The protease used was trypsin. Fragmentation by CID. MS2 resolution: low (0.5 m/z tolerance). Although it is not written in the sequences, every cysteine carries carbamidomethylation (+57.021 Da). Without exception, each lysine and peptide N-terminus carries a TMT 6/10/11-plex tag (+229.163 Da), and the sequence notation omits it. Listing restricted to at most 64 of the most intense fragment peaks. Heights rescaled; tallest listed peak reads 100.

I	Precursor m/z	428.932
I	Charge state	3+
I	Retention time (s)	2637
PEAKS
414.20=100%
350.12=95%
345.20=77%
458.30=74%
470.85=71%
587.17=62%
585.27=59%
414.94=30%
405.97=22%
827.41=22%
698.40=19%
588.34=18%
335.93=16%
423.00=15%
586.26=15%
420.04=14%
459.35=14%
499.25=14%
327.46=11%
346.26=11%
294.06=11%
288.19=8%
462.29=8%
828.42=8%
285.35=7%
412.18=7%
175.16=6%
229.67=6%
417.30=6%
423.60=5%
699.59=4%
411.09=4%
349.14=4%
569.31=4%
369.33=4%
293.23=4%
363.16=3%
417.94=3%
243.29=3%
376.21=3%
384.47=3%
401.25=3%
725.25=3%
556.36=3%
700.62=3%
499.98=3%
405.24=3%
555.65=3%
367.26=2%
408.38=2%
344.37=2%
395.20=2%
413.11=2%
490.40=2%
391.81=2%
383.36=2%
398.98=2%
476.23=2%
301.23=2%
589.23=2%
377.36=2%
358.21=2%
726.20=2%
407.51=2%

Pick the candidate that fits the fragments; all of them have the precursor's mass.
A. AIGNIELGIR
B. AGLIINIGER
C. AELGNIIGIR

Result: A, AIGNIELGIR. Matching b and y ions: 15 for A, 6 for B and 7 for C.

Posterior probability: 99%
Peak assignments:
175.16  y1
288.19  y2
294.06  y5^2
345.20  y3
350.12  b5^2
414.20  b2 or b6^2
423.00  parent-H2O^3
458.30  y4
459.35  y4 isotope
470.85  b7^2
499.25  b8^2
569.31  y5-H2O
585.27  b4
586.26  b4 isotope
587.17  y5
588.34  y5 isotope
698.40  b5
699.59  b5 isotope
827.41  b6
828.42  b6 isotope